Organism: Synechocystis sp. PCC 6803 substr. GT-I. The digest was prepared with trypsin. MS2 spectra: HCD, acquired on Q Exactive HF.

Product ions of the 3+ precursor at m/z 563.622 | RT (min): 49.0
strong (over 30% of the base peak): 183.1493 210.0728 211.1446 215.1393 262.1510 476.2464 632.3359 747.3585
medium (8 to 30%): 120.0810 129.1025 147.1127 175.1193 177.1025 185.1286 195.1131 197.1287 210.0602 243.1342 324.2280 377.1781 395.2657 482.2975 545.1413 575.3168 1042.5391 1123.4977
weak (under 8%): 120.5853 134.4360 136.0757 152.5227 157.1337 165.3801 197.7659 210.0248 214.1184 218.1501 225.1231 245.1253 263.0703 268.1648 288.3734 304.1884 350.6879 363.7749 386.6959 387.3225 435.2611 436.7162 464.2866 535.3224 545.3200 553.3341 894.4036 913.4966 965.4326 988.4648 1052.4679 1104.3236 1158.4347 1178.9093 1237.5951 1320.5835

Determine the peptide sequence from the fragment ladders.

The neutral mass is 1687.844 Da for the 3+ precursor at m/z 563.622.

In the y series, reading runs from the C-terminus and begins at water plus a proton (19.018):
y1 175.1193: +156.1015 = R
y2 262.1510: +87.0317 = S
y3 377.1781: +115.0271 = D
y4 476.2464: +99.0683 = V
y5 575.3168: +99.0704 = V
y6 632.3359: +57.0191 = G
y7 747.3585: +115.0226 = D
y8 894.4036: +147.0451 = M(+15.99)
y9 965.4326: +71.0290 = A
y10 1052.4679: +87.0353 = S
y11 1123.4977: +71.0298 = A
Delta (MH+ - last y): 565.35 = a stretch that the mass alone does not identify

Sequence with mass gaps: [565.35 Da]ASAM(+15.99)DGVVDSR.

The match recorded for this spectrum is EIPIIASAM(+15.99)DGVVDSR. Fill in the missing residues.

EIPII weighs 565.348, for the gap of 565.35.
Whole peptide: calculated 1687.845 Da, measured 1687.844.

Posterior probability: 99%
What each peak is:
175.12,y1
262.15,y2
377.18,y3
476.25,y4
575.32,y5
632.34,y6
747.36,y7
894.40,y8
965.43,y9
1052.47,y10
1123.50,y11
243.13,b2
245.13,y2-NH3
988.46,y10-CH4SO
225.12,b2-H2O
435.26,b4-H2O
215.14,a2
157.13,internal IA-CO
183.15,internal IP-CO
185.13,internal IA
211.14,internal IP
263.07,internal M(+15.99)D
324.23,internal IPI
395.27,internal PIIA
482.30,internal PIIAS
553.33,internal PIIASA